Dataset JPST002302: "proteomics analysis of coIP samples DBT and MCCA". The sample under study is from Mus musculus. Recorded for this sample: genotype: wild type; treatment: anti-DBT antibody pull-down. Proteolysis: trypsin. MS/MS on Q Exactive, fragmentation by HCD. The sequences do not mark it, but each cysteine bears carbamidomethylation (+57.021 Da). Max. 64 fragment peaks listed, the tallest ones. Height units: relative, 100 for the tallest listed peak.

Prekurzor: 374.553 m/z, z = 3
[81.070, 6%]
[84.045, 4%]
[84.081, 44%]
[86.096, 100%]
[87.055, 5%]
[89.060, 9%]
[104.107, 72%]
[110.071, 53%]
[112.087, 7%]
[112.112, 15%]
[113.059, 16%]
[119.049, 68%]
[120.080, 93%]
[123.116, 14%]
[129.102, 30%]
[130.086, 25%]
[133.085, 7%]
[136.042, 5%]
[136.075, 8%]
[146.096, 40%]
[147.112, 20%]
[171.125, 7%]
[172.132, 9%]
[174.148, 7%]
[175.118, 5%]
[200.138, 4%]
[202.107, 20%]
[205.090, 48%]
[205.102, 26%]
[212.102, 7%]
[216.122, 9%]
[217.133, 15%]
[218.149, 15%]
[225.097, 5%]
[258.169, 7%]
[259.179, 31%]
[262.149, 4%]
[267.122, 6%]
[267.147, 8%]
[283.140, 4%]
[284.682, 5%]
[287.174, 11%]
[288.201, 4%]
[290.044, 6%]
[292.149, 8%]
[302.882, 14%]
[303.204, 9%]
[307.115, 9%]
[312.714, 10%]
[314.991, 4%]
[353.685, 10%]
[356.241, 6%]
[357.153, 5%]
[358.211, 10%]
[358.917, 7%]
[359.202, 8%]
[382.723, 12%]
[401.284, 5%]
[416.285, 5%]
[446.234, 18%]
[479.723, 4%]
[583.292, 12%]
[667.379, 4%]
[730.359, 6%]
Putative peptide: (+26)-IFAPNHVVAK (65%)
Neutral mass: 1120.637 Da
What each peak is: K-NH3 immonium = 84.08 | L/I immonium = 86.10 | N immonium = 87.06 | H immonium = 110.07 | a1 = 112.11 | F immonium = 120.08 | y1-H2O = 129.10 | y1-NH3 = 130.09 | y1 = 147.11 | y2-H2O = 200.14 | y2 = 218.15 | a2 = 259.18 | int(APN) = 283.14 | b2 = 287.17 | b6 2+ = 353.69 | b3 = 358.21 | y7 2+ = 382.72 | y4 = 416.29 | y6 = 667.38